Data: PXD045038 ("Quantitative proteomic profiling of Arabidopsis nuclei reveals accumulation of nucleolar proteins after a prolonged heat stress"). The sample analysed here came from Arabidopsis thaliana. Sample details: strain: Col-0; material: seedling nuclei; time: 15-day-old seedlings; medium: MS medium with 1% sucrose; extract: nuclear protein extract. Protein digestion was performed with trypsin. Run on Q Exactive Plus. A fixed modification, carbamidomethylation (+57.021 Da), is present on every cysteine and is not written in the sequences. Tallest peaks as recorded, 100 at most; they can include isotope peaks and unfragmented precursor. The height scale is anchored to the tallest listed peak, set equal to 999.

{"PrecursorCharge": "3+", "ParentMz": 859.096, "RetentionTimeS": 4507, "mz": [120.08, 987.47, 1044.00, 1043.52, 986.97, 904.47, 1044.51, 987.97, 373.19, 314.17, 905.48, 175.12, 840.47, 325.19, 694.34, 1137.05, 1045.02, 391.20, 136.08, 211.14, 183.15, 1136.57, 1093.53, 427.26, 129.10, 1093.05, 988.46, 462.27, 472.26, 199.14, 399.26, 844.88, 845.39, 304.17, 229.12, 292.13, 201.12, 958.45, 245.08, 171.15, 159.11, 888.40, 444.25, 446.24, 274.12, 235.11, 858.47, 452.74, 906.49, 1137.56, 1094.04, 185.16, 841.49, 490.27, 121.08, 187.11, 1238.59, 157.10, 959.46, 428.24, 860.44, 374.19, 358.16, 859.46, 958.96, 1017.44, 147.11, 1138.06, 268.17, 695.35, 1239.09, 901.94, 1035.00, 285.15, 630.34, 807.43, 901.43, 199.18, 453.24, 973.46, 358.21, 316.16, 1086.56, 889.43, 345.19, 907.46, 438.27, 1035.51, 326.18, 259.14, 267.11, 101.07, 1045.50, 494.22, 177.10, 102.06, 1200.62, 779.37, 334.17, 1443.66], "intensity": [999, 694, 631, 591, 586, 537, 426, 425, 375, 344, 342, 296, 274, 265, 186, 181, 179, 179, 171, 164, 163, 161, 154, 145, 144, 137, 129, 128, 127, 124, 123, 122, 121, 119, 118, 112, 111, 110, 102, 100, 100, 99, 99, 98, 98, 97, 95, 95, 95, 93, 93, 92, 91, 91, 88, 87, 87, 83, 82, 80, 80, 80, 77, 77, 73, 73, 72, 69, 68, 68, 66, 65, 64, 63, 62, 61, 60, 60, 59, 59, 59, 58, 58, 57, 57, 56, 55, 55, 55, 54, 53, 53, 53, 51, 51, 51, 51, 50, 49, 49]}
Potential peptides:
1) VGFSVIGNLMQQGFLFEFDRDR [secure, 99%]
Mods: none
Chemical formula: C117H175N31O33S
Share of listed intensity explained: 46%
Backbone bonds with an ion: 12 of 21
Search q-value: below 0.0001
What each peak is: 101.07: imm(Q), 102.06: imm(E), 120.08: imm(F), 121.08: imm(F) 13C, 129.10: a2, 157.10: b2, 175.12: y1, 274.12: int GFS-H2O, 285.15: int IGN, 292.13: int GFS, 304.17: b3, 334.17: int FSV, 373.19: b4-H2O, 374.19: b4-H2O 13C, 391.20: b4, 428.24: y3-H2O, 446.24: y3, 462.27: a5, 472.26: b5-H2O, 490.27: b5, 779.37: y12^2, 844.88: y13^2, 901.43: y14^2, 958.45: y15^2, 958.96: y15^2 13C, 959.46: y15^2 13C2, 986.97: y16^2, 987.47: y16^2 13C, 987.97: y16^2 13C2, 988.46: y16^2 13C3, 1035.00: y17-NH3^2, 1035.51: y17-NH3^2 13C, 1043.52: y17^2, 1093.05: y18^2, 1136.57: y19^2, 1238.59: y21^2, 1239.09: y21^2 13C